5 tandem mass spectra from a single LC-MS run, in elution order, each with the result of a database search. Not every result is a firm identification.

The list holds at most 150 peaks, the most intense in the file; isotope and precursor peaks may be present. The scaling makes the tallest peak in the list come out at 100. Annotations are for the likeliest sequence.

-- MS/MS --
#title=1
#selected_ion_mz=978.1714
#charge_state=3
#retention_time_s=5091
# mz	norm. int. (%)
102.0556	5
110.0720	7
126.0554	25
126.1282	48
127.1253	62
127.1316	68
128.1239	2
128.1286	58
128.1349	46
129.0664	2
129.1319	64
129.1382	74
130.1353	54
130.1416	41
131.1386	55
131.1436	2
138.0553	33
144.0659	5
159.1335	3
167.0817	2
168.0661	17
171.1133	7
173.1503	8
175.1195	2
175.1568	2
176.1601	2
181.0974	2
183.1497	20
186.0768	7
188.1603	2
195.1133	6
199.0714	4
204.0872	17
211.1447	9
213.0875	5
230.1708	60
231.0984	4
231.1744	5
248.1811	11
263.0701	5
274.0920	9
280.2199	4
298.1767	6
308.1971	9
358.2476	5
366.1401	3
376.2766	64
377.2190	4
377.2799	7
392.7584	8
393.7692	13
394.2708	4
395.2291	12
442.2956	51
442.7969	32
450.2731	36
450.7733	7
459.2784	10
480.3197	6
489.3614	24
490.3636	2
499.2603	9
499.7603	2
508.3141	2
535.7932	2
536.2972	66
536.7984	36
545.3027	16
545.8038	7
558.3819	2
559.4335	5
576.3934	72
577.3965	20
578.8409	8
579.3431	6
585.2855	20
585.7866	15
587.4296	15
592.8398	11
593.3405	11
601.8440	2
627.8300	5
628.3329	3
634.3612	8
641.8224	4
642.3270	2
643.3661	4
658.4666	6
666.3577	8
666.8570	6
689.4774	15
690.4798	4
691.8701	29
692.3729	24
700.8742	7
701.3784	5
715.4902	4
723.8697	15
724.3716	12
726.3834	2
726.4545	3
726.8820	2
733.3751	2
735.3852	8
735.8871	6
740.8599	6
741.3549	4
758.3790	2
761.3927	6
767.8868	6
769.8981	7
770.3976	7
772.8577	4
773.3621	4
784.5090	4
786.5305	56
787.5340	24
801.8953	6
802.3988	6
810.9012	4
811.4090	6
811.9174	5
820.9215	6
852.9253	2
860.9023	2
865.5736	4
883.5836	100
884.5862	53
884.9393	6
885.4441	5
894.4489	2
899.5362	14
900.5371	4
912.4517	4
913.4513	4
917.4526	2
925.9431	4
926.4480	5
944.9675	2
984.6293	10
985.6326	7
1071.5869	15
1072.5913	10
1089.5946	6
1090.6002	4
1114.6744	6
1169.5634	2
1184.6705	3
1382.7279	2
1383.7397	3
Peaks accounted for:
mz,ion
102.0556,imm. E
126.1282,reporter ion
127.1253,reporter ion
127.1316,reporter ion
128.1239,reporter ion
128.1286,reporter ion
128.1349,reporter ion
129.0664,internal AG
129.1319,reporter ion
129.1382,reporter ion
130.1353,reporter ion
130.1416,reporter ion
131.1386,reporter ion
131.1436,reporter ion
183.1497,internal PI-CO
195.1133,internal PP
211.1447,internal PI
213.0875,internal TE-H2O
230.1708,whole tag
231.0984,internal TE
231.1744,whole tag isotope
263.0701,internal M[Oxidation]D
298.1767,internal PIS
308.1971,internal PPI
358.2476,b3++
376.2766,y1
377.2799,y1 isotope
392.7584,b4-H3PO4++
393.7692,y5++
394.2708,y5++ isotope
395.2291,internal PPIS
442.2956,y6++
442.7969,y6++ isotope
450.2731,b5-H3PO4++
450.7733,b5-H3PO4++ isotope
489.3614,y2
490.3636,y2 isotope
499.2603,b5++
499.7603,b5++ isotope
508.3141,internal PPISI
536.2972,b7-H3PO4++
536.7984,b7-H3PO4++ isotope
558.3819,y3-H2O
559.4335,a1
576.3934,y3
577.3965,y3 isotope
585.2855,b7++
585.7866,b7++ isotope
587.4296,b1
592.8398,b8-H3PO4++
593.3405,b8-H3PO4++ isotope
641.8224,b8++
642.3270,b8++ isotope
658.4666,b2
666.3577,b9-H3PO4++
666.8570,b9-H3PO4++ isotope
689.4774,y4
690.4798,y4 isotope
715.4902,b3
723.8697,b10-H3PO4++
724.3716,b10-H3PO4++ isotope
772.8577,b10++
773.3621,b10++ isotope
784.5090,b4-H3PO4
786.5305,y5
787.5340,y5 isotope
810.9012,b12-H3PO4++
811.4090,b12-H3PO4++ isotope
811.9174,b12-H3PO4++ 2nd isotope
865.5736,y6-H2O
883.5836,y6
884.5862,y6 isotope
899.5362,b5-H3PO4
900.5371,b5-H3PO4 isotope
925.9431,b14-H3PO4++
926.4480,b14-H3PO4++ isotope
984.6293,y7
985.6326,y7 isotope
1071.5869,b7-H3PO4
1072.5913,b7-H3PO4 isotope
1169.5634,b7
1184.6705,b8-H3PO4
First choice: [TMT6plex]-K[TMT6plex]AGS[Phospho]DGDIM[Oxidation]DSSTETPPISIK[TMT6plex]
ID confidence: near certain, 99%
Calculated mass: 2931.4757 Da

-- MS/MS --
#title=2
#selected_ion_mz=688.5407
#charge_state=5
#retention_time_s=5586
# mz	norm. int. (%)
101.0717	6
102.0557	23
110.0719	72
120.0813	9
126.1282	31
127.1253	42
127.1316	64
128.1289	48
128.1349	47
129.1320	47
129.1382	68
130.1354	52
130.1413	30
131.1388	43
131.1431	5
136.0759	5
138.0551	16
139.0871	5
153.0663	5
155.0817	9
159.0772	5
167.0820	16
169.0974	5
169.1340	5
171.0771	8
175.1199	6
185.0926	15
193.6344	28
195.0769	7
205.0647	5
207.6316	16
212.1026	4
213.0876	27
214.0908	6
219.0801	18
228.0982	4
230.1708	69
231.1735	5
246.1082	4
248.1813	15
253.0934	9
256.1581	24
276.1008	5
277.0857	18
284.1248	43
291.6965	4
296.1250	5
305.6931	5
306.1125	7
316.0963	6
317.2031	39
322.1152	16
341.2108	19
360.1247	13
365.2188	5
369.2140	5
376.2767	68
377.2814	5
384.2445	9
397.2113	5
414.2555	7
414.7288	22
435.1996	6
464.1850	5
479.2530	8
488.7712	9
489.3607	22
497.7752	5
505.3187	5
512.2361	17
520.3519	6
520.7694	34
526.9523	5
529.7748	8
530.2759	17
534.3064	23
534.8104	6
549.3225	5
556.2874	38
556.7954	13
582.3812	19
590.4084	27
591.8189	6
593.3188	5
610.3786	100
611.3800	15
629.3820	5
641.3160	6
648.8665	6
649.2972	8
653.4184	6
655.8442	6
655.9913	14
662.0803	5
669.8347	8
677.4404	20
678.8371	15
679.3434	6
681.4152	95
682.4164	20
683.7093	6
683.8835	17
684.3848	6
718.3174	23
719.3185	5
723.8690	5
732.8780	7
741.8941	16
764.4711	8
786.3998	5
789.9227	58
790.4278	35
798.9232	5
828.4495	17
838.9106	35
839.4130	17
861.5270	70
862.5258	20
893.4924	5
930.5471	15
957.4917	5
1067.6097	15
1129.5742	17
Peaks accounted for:
mz,ion
102.0557,imm. E
110.0719,imm. H
126.1282,reporter ion
127.1253,reporter ion
127.1316,reporter ion
128.1289,reporter ion
128.1349,reporter ion
129.1320,reporter ion
129.1382,reporter ion
130.1354,reporter ion
130.1413,reporter ion
131.1388,reporter ion
131.1431,reporter ion
159.0772,internal AS
167.0820,internal PS-H2O
185.0926,internal PS
205.0647,internal GM[Oxidation]
213.0876,internal PD
214.0908,internal PD isotope
219.0801,internal AM[Oxidation]
228.0982,internal STG-H2O
230.1708,whole tag
231.1735,whole tag isotope
246.1082,internal STG
253.0934,internal DH
276.1008,internal GM[Oxidation]A
277.0857,internal M[Oxidation]E
284.1248,internal PDA
306.1125,internal TGM[Oxidation]
317.2031,b1
365.2188,internal PPVA
376.2767,y1
377.2814,y1 isotope
397.2113,internal PDAL
414.2555,b2
489.3607,y2
512.2361,internal PDALD
534.3064,y8-H3PO4++
534.8104,y8-H3PO4++ isotope
582.3812,a4
590.4084,y3
591.8189,y9-H3PO4++
610.3786,b4
611.3800,b4 isotope
649.2972,internal PDALDH
653.4184,a5
677.4404,y4
681.4152,b5
682.4164,b5 isotope
683.8835,y11-H3PO4++
684.3848,y11-H3PO4++ isotope
723.8690,y11-H2O++
764.4711,y5
789.9227,y13-H3PO4++
790.4278,y13-H3PO4++ isotope
828.4495,b6
838.9106,y13++
839.4130,y13++ isotope
861.5270,y6
862.5258,y6 isotope
893.4924,b7-CH4SO
930.5471,y7-H3PO4
957.4917,b7
1067.6097,y8-H3PO4
1129.5742,b9
First choice: [TMT6plex]-SPPVAM[Oxidation]ETASTGM[Oxidation]AAVPDALDHS[Phospho]PSSTLK[TMT6plex]
ID confidence: near certain, 99%
Calculated mass: 3437.6501 Da
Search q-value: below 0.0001

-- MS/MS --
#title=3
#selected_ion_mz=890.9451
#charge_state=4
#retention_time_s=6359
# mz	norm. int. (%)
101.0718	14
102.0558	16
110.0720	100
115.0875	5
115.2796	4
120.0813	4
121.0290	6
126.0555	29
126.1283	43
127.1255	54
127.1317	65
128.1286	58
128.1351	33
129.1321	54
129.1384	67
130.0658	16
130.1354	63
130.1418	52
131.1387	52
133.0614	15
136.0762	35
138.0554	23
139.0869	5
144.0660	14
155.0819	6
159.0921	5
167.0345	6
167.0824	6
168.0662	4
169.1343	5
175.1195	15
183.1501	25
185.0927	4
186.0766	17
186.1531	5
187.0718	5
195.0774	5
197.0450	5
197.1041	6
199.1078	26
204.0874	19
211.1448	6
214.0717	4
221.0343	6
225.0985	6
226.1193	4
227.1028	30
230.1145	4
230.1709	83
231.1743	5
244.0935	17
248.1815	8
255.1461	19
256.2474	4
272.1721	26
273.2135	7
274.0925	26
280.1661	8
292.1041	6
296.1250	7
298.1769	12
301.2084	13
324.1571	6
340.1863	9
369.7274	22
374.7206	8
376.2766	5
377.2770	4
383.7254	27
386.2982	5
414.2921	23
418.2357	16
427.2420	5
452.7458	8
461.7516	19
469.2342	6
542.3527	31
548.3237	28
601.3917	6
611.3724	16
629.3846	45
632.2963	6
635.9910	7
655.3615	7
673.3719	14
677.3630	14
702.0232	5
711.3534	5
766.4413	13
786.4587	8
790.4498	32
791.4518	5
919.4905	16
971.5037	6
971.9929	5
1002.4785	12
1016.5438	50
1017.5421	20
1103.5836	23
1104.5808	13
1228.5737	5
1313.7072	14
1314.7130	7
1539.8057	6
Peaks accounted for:
mz,ion
101.0718,imm. Q
102.0558,imm. E
110.0720,imm. H
126.1283,reporter ion
127.1255,reporter ion
127.1317,reporter ion
128.1286,reporter ion
128.1351,reporter ion
129.1321,reporter ion
129.1384,reporter ion
130.1354,reporter ion
130.1418,reporter ion
131.1387,reporter ion
136.0762,imm. Y
167.0824,internal SP-H2O
175.1195,y1
183.1501,internal PL-CO
185.0927,internal SP
197.1041,internal SH-CO
199.1078,internal PE-CO
211.1448,internal PL
225.0985,internal SH
227.1028,internal PE
230.1709,whole tag
231.1743,whole tag isotope
255.1461,y2-NH3
272.1721,y2
273.2135,a1
280.1661,internal PLS-H2O
298.1769,internal PLS
301.2084,b1
324.1571,internal PEP
340.1863,internal EPL
374.7206,b5-H2O++
383.7254,b5++
386.2982,a2
414.2921,b2
418.2357,b6-H2O++
427.2420,b6++
461.7516,b7-H3PO4++
469.2342,internal PELE
542.3527,b3
548.3237,y4
601.3917,a4
611.3724,b4-H2O
629.3846,b4
632.2963,internal PELEY
677.3630,y5
766.4413,b5
790.4498,y6
791.4518,y6 isotope
919.4905,y7
1002.4785,internal PEC[Carbamidomethyl]K[TMT6plex]EE
1016.5438,y8
1017.5421,y8 isotope
1103.5836,y9
1104.5808,y9 isotope
1313.7072,y11
1314.7130,y11 isotope
1539.8057,y13
First choice: [TMT6plex]-ALQSHSS[Phospho]PEC[Carbamidomethyl]K[TMT6plex]EEPEPLSPELEYIPR
ID confidence: likely, 75%
Other candidates: [TMT6plex]-ALQSHS[Phospho]SPEC[Carbamidomethyl]K[TMT6plex]EEPEPLSPELEYIPR [long shot, 20%]
Same sequence; the site is what is uncertain.

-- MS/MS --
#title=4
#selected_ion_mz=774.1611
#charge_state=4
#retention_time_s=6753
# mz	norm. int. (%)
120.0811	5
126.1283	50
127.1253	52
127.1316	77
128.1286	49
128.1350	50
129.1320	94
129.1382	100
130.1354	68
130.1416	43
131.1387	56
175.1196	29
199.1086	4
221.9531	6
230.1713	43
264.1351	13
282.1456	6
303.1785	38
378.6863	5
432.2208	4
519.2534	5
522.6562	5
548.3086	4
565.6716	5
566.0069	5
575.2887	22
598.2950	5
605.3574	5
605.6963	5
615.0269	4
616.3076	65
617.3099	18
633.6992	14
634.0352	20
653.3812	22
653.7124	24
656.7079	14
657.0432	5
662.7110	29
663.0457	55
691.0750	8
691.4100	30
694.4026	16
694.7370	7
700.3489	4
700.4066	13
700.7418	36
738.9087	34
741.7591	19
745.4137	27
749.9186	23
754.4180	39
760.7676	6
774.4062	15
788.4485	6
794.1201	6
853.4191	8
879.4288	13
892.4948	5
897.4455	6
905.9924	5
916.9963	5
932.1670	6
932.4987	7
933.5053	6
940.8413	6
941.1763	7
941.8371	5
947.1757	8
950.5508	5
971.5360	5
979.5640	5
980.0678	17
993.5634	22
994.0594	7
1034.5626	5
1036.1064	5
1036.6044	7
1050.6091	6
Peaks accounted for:
mz,ion
120.0811,imm. F
126.1283,reporter ion
127.1253,reporter ion
127.1316,reporter ion
128.1286,reporter ion
128.1350,reporter ion
129.1320,reporter ion
129.1382,reporter ion
130.1354,reporter ion
130.1416,reporter ion
131.1387,reporter ion
175.1196,y1
230.1713,whole tag
303.1785,y2
432.2208,y3
519.2534,y4
522.6562,b7+++
548.3086,b5++
565.6716,b8+++
566.0069,b8+++ isotope
575.2887,b3
598.2950,y5-H2O
616.3076,y5
617.3099,y5 isotope
633.6992,b10+++
634.0352,b10+++ isotope
662.7110,b11+++
663.0457,b11+++ isotope
700.4066,b12+++
897.4455,y8-H3PO4
993.5634,b11++
994.0594,b11++ isotope
First choice: [TMT6plex]-ETDK[TMT6plex]YIK[TMT6plex]EFGSLPTT[Phospho]PSEQR
ID confidence: likely, 70%
Other candidates: [TMT6plex]-ETDK[TMT6plex]YIK[TMT6plex]EFGSLPT[Phospho]TPSEQR [long shot, 25%]
Same sequence; the site is what is uncertain.

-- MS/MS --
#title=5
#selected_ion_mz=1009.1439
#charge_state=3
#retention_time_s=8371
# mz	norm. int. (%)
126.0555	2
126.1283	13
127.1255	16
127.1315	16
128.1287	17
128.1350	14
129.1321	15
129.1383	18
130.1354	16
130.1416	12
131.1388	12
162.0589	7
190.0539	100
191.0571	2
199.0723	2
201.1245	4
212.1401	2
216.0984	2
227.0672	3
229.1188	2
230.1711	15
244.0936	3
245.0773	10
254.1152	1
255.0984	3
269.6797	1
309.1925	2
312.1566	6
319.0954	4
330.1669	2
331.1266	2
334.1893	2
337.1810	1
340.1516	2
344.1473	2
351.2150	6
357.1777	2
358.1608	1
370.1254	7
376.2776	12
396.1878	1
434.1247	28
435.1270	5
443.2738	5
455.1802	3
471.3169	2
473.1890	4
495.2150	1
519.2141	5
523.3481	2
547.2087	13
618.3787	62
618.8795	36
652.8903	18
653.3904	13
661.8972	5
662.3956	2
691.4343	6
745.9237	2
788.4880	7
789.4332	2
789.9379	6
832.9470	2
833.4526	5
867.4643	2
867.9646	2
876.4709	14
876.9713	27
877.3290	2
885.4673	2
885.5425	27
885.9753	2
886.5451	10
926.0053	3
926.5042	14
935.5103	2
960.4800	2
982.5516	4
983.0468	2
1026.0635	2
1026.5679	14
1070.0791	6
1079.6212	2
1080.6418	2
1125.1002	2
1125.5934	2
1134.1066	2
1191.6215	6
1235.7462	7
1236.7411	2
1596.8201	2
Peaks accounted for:
mz,ion
126.1283,reporter ion
127.1255,reporter ion
127.1315,reporter ion
128.1287,reporter ion
128.1350,reporter ion
129.1321,reporter ion
129.1383,reporter ion
130.1354,reporter ion
130.1416,reporter ion
131.1388,reporter ion
162.0589,a1
190.0539,b1
191.0571,b1 isotope
201.1245,internal SL
216.0984,internal QS
227.0672,internal ED-H2O
229.1188,internal DI
230.1711,whole tag
244.0936,internal DQ
245.0773,internal ED
255.0984,b2-CH4SO
319.0954,b2
331.1266,internal DQS
340.1516,internal EDI-H2O
344.1473,internal DID
351.2150,internal PPR
357.1777,internal IDQ
358.1608,internal EDI
370.1254,b3-CH4SO
376.2776,y1
434.1247,b3
435.1270,b3 isotope
443.2738,y6++
473.1890,internal EDID
519.2141,a4
523.3481,y2
547.2087,b4
618.3787,y9++
618.8795,y9++ isotope
652.8903,y10-H3PO4++
653.3904,y10-H3PO4++ isotope
691.4343,y4
745.9237,y12-H3PO4++
788.4880,y5
789.4332,y13-H3PO4++
832.9470,y14-H3PO4++
876.4709,y15-H3PO4++
876.9713,y15-H3PO4++ isotope
877.3290,b7
885.5425,y6
886.5451,y6 isotope
926.0053,y16-H3PO4++
982.5516,y17-H3PO4++
983.0468,y17-H3PO4++ isotope
1026.0635,y18-H3PO4++
1235.7462,y9
1236.7411,y9 isotope
First choice: [Acetyl]-M[Oxidation]EDIDQSSLVSSSADS[Phospho]PPRPPPAFK[TMT6plex]
ID confidence: very likely, 90%
Other candidates: [Acetyl]-M[Oxidation]EDIDQSSLVSSS[Phospho]ADSPPRPPPAFK[TMT6plex] [long shot, 5%]
Same sequence; the site is what is uncertain.
Calculated mass: 3024.3990 Da

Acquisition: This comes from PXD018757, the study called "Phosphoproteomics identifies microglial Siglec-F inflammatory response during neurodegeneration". Sample: Mus musculus. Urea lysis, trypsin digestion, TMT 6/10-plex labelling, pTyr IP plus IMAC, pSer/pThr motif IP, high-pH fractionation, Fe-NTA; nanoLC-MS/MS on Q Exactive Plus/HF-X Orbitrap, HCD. Conditions of this sample: method: TMT labelled, phosphopeptide enrichment, LC-MS/MS. Digestion of the proteins employed trypsin. Fragmented using HCD.